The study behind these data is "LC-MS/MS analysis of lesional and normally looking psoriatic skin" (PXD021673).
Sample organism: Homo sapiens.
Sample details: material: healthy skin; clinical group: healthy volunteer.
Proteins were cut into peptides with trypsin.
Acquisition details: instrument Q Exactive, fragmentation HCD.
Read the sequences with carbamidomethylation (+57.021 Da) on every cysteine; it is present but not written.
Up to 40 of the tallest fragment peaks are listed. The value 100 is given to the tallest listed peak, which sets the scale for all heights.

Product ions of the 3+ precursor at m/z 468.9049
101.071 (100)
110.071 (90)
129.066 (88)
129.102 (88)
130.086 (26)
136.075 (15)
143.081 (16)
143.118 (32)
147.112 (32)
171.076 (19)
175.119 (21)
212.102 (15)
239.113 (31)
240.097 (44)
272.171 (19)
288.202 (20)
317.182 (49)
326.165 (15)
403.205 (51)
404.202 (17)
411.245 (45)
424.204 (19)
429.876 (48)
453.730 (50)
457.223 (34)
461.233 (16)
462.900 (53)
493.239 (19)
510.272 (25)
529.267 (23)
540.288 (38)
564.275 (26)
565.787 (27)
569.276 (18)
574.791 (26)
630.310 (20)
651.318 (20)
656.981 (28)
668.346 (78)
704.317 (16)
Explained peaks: 101.071 (a1), 110.071 (immonium H), 239.113 (b2-H2O), 240.097 (b2-NH3), 326.165 (y5-NH3 2+), 403.205 (y6 2+), 411.245 (y3), 424.204 (b7-H2O 2+), 453.730 (y7 2+), 462.900 (precursor-H2O 3+), 510.272 (y8 2+), 540.288 (y4), 565.787 (y9-H2O 2+), 574.791 (y9 2+), 630.310 (y10-NH3 2+), 651.318 (y5-NH3), 668.346 (y5)
Ranking: {"QQELTHQEHRV": "99%"}
Modifications: none
Calculated mass: 1403.6906 Da
Precursor error: +1.6 ppm
Matched intensity: 52%
Backbone bonds with an ion: 7 of 10
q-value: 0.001
Source protein: Vinculin (VCL, P18206)
Residues: 179-189
Organism: Homo sapiens
Cleavage: one end was not made by the enzyme
Order not fixed by the main ion series: H9-V11